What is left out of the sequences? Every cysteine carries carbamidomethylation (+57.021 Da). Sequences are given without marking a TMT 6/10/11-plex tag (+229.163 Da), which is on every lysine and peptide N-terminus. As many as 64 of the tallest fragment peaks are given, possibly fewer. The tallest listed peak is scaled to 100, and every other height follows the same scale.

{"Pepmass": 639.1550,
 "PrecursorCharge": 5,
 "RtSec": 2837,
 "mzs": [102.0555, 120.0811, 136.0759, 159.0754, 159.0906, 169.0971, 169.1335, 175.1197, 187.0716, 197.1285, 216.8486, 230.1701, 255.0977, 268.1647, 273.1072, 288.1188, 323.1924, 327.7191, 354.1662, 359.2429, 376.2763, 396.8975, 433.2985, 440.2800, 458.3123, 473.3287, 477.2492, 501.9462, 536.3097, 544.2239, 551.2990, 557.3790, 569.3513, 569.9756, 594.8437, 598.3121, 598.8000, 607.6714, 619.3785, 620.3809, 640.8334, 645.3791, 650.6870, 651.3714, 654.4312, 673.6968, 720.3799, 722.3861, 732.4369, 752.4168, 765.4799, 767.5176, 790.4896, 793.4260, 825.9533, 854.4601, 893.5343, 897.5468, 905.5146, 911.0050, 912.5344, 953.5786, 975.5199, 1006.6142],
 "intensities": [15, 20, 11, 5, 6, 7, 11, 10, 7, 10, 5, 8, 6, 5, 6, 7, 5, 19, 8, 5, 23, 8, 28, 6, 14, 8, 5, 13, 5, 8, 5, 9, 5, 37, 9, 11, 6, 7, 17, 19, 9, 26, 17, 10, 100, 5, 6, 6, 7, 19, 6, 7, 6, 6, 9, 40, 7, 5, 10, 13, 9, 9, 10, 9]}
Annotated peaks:
- 175.1197: y1
- 359.2429: y3
- 458.3123: y4
- 557.3790: y5
- 654.4312: y6
- 327.7191: y6++
- 767.5176: y7
- 953.5786: y9
- 594.8437: b6++
- 396.8975: b6+++
- 752.4168: b9++
- 501.9462: b9+++
- 825.9533: b10++
- 854.4601: b11++
- 569.9756: b11+++
- 911.0050: b12++
- 607.6714: b12+++
- 975.5199: b13++
- 650.6870: b13+++
- 159.0754: int(TG)
- 169.1335: int(PV-CO)
- 187.0716: int(GE)
- 197.1285: int(PV)
- 288.1188: int(TGE)
- 102.0555: E immonium
- 120.0811: F immonium
- 230.1701: whole tag
Candidate: KTFSHELSDFGLESTTGEIPVVAIR
Assignment confidence: very high, 99%
Chemical formula: C138[13C]8H233N33[15N]2O44
Calculated mass: 3190.7280 Da
Mass error: +3.3 ppm
Bonds covered: 13 of 24
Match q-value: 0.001
Source protein: Protein disulfide-isomerase A3 (Pdia3, P11598)
Measured neutral mass: 3190.739 Da

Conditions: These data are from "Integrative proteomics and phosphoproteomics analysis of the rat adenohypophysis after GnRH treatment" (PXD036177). The biological source of the sample is Rattus norvegicus. Experimental condition: material: adenohypophysis; multiplexed conditions: negative control and GnRH (gonadorelin) treated. Proteolysis: trypsin. Instrument used: Q Exactive HF. Fragmentation used: HCD.